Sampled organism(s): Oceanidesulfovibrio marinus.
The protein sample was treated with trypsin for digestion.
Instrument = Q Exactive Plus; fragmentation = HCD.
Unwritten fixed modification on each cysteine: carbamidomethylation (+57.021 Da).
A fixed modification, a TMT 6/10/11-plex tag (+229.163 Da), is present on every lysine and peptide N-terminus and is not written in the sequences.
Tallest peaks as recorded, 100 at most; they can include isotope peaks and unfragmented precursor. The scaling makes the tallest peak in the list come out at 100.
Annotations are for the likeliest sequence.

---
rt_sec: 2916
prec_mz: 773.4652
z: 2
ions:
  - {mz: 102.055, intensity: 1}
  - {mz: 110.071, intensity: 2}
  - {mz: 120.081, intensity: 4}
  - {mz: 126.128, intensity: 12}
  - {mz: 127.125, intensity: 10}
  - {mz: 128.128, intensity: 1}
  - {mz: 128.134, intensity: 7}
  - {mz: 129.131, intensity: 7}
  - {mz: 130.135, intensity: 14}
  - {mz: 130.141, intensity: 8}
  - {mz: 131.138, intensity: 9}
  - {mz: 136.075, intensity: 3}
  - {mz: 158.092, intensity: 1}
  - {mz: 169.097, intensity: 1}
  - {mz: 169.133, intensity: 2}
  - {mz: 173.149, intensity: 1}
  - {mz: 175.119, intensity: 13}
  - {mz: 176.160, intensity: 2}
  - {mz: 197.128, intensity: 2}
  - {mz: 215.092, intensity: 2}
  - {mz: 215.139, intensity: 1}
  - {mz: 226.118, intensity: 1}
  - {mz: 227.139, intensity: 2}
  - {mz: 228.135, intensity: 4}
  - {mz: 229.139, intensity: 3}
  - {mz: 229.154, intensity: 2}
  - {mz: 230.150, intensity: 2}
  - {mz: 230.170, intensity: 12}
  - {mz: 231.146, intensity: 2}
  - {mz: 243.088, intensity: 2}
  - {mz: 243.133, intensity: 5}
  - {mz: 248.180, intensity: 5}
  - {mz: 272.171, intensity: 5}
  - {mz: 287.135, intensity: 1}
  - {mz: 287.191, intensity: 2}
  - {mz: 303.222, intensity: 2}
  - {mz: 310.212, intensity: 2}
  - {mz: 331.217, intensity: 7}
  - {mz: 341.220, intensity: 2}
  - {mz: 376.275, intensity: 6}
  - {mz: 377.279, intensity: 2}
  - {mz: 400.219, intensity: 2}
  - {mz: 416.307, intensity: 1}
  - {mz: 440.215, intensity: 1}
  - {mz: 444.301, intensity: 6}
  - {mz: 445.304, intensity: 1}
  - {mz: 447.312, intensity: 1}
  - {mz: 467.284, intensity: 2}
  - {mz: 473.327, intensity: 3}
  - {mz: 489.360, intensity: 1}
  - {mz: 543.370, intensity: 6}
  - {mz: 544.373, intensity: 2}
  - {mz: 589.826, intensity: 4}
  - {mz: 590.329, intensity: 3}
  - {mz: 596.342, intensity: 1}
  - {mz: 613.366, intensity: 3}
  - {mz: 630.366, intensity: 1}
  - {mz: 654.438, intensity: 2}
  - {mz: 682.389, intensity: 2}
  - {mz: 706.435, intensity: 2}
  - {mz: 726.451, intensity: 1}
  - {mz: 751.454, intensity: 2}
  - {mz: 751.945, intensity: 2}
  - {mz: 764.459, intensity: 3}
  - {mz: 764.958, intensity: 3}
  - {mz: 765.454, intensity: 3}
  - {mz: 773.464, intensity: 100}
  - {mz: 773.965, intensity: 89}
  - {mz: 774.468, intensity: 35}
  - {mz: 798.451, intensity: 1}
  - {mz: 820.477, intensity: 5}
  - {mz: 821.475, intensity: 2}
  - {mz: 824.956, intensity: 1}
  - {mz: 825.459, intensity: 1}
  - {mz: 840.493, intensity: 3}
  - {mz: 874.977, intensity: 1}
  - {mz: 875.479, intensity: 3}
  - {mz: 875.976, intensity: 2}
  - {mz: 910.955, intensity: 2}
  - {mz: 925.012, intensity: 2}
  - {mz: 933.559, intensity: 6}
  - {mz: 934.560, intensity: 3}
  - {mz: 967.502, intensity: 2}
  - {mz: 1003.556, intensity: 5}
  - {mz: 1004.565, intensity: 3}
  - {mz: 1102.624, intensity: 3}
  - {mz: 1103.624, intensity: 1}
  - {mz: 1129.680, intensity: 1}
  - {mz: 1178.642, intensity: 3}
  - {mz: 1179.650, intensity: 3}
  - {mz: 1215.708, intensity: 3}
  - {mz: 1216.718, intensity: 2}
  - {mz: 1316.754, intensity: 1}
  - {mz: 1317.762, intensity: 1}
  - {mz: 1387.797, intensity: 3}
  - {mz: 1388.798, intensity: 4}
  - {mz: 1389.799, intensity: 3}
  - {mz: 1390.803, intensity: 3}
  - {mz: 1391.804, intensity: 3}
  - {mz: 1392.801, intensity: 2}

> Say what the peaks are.
175.119  y1
613.366  y5
726.451  y6
840.493  y7
1003.556  y8
1102.624  y9
1215.708  y10
331.217  b1
444.301  b2
543.370  b3
706.435  b4
820.477  b5
933.559  b6
1129.680  b8
158.092  y1-17
287.135  y2-17
400.219  y3-17
596.342  y5-17
303.222  a1
416.307  a2
764.459  p-18^2+
773.464  p^2+
310.212  internal LPV
102.055  imm E
136.075  imm Y
230.170  tag ion
126.128  tag reporter
127.125  tag reporter
128.128  tag reporter
128.134  tag reporter
129.131  tag reporter
130.135  tag reporter
130.141  tag reporter
131.138  tag reporter
445.304  b2 13C
544.373  b3 13C
764.958  p-18^2+ 13C
765.454  p-18^2+ 13C2
773.965  p^2+ 13C
774.468  p^2+ 13C2
821.475  b5 13C
934.560  b6 13C
1004.565  y8 13C
1103.624  y9 13C
1216.718  y10 13C

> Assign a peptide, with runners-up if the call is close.
TLVYNLPVLER
Estimated probability: 0.99

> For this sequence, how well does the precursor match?
Calc. m/z 773.4637, error +1.9 ppm.

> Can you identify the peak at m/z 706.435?
The peak at m/z 706.435 is the ion b4, which here means the first 4 residues (TLVY), charge 1+.